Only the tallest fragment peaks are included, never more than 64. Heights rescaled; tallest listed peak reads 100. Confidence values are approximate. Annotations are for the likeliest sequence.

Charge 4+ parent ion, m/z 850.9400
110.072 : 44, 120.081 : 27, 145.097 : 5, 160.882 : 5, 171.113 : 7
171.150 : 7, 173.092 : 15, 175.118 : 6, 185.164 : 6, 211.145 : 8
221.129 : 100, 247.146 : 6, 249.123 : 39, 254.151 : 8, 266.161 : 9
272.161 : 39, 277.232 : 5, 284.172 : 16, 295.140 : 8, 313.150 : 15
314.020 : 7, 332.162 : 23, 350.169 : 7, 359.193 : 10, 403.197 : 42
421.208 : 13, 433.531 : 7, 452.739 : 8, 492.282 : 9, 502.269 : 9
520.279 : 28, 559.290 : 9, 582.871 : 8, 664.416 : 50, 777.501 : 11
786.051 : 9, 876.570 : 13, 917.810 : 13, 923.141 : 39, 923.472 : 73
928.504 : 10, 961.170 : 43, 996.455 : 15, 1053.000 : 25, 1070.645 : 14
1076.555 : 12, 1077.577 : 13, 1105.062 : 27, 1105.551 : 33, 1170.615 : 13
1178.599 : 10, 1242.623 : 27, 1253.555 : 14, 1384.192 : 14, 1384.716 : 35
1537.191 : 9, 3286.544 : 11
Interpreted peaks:
y2 284.172
y6 664.416
y7 777.501
y8 876.570
y10 1070.645
y19^2 1076.555
y20^2 1105.062
y21^2 1178.599
y25^2 1384.716
y25^3 923.472
y26^3 961.170
b2 249.123
b3 350.169
b4 421.208
b5 520.279
y2-H2O 266.161
b3-H2O 332.162
b4-H2O 403.197
b5-H2O 502.269
a2 221.129
a5 492.282
TA-CO internal 145.097
AV internal 171.113
TA internal 173.092
IP internal 211.145
VF internal 247.146
TAV-H2O internal 254.151
TAV internal 272.161
immonium H 110.072
immonium F 120.081
Proposed peptides: {"TFTAVIPTN[+0.9840]VFGPHDNFNIEDGHVLPGLIHK": "80%", "TFTAVIPTNVFGPHDNFNIEDGHVLPGLIHK isolated at M+1": "10%"}
A deamidated peptide is hard to tell from a heavier isotope of the unmodified one.
Observed mass: 3399.731 Da

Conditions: Sampled organism(s): Homo sapiens. For these spectra the fragmentation method was HCD.